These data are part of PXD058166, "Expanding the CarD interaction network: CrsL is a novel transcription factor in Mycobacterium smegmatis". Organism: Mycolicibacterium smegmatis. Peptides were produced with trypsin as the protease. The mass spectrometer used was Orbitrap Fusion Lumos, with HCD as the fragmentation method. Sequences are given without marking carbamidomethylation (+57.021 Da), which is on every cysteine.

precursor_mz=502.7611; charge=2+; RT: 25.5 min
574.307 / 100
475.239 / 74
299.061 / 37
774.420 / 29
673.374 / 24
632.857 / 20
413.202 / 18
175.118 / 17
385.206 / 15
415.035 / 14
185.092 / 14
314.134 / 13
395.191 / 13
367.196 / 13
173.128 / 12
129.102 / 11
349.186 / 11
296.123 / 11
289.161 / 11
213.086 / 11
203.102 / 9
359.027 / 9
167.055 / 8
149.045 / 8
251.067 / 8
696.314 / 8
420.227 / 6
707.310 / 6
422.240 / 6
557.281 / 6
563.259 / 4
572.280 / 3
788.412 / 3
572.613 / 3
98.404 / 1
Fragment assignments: y1 +R 175.12, y2 +N 289.16, y3 +W 475.24, y4 +V 574.31, y5 +V 673.37, y6 +T 774.42, y4-NH3 557.28, b2-H2O 213.09, b3-H2O 314.13, b4-H2O 413.20, a2 203.10
Peptide matches: {"ETTVVWNR": "almost certain"}
Chemical formula: C44H69N13O14
Theoretical neutral mass: 1003.5087 Da
Error: -1.0 ppm
Explained intensity: 56%
Bond coverage: 6 of 7
From protein: Glycerol kinase (glpK, I7FVN6)
Protein positions: 83-90